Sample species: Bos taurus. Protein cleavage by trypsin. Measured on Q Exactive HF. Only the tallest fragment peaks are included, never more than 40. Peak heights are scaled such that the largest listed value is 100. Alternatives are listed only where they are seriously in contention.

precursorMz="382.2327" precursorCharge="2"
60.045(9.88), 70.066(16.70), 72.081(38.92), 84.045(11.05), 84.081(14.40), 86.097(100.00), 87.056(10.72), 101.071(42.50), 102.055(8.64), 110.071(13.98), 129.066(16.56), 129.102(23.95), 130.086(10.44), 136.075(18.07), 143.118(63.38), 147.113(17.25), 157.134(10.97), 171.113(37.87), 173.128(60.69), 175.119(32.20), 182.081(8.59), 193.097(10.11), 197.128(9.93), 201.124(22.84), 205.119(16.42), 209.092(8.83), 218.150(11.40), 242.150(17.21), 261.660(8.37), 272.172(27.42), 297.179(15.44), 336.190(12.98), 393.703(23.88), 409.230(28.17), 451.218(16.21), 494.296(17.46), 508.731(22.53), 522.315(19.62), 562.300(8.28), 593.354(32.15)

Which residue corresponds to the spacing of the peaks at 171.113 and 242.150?
The separation is 71.037, consistent with alanine (A) at residue mass 71.037.

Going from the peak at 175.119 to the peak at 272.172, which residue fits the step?
A residue mass of 97.053, that of proline (P), matches the observed gap of 97.053.

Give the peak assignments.
175.119 -> y1+ +R, 272.172 -> y2+ +P, 409.230 -> y3+ +H, 522.315 -> y4+ +L, 261.660 -> y4++, 593.354 -> y5+ +A, 297.179 -> y5++, 171.113 -> b2+ +GL, 242.150 -> b3+ +A, 143.118 -> a2+, 70.066 -> Imm-P, 86.097 -> Imm-L/I, 110.071 -> Imm-H

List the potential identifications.
- GLALHPR, probability 99%

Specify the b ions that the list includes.
b2 and b3.